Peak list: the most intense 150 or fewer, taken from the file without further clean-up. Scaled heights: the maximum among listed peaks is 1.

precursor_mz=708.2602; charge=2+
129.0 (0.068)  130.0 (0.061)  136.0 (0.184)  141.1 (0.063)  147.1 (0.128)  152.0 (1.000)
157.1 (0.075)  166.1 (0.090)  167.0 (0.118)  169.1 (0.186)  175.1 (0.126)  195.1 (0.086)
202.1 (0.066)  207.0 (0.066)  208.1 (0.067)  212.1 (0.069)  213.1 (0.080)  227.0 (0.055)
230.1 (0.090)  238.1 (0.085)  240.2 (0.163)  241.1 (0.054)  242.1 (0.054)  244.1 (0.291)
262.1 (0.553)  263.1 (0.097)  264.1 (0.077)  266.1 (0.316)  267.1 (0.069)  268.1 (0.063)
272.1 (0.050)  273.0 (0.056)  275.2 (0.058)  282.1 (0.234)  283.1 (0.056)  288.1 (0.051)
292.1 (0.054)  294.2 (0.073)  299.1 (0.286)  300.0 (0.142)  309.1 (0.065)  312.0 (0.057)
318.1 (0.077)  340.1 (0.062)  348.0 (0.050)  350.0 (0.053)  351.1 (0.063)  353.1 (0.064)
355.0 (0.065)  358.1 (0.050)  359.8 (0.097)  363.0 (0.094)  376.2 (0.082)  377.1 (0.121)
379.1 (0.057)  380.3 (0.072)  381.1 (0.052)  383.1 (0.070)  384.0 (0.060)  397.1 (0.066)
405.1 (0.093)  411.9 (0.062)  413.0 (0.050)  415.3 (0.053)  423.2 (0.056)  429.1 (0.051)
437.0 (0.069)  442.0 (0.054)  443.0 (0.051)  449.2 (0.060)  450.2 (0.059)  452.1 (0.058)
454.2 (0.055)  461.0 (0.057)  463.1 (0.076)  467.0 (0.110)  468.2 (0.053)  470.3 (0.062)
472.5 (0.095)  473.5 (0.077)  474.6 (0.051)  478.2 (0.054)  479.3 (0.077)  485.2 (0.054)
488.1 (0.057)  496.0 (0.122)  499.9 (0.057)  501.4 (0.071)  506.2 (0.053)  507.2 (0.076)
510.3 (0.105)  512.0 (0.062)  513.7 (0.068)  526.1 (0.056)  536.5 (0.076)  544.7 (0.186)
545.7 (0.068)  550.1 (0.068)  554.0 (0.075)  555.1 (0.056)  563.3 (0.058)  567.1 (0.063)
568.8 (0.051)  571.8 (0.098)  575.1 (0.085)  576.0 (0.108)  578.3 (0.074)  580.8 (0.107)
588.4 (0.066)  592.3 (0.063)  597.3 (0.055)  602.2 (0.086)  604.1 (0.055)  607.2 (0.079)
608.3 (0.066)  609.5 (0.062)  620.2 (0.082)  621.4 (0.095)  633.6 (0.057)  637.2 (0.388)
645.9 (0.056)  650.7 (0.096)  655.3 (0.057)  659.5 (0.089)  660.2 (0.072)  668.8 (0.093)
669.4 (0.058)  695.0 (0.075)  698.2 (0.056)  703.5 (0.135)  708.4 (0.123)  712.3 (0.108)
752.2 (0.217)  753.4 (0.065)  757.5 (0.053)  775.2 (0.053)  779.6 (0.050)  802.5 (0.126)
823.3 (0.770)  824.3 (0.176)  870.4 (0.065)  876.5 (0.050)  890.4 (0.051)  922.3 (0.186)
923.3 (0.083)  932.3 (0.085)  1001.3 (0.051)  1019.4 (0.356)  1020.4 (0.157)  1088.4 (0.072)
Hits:
  NDS[Phospho]PVADMEDSR [0.99]
Molecular formula: C51H83N16O27PS
Calculated mass: 1414.5072 Da
Mass error: -0.9 ppm
Bonds covered: 10 of 11
Protein match: Death-inducer obliterator 1 (Dido1, Q8C9B9)
Organism: Mus musculus
What each peak is: 175.1 y1+ | 262.1 y2+ | 377.1 y3+ | 506.2 y4+ | 637.2 y5+ | 752.2 y6+ | 823.3 y7+ | 922.3 y8+ | 1019.4 y9+ | 510.3 y9++ | 230.1 b2+ | 397.1 b3+ | 157.1 y1-H2O+ | 244.1 y2-H2O+ | 620.2 y5-NH3+ | 1001.3 y9-H2O+ | 1088.4 y10-H3PO4+ | 544.7 y10-H3PO4++ | 602.2 y11-H3PO4++ | 212.1 b2-H2O+ | 213.1 b2-NH3+ | 299.1 b3-H3PO4+ | 379.1 b3-H2O+ | 575.1 b5-H2O+ | 202.1 a2+ | 659.5 precursor-H3PO4++ | 824.3 y7+ isotope | 923.3 y8+ isotope | 1020.4 y9+ isotope

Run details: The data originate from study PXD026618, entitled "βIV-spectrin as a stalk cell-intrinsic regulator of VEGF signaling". The biological material was derived from Mus musculus. Sample conditions: material: endothelial cells; extract: phosphopeptide enrichment, TiO2. MS/MS acquired on Orbitrap Fusion Lumos. Expect fragment mass errors of up to 0.5 m/z.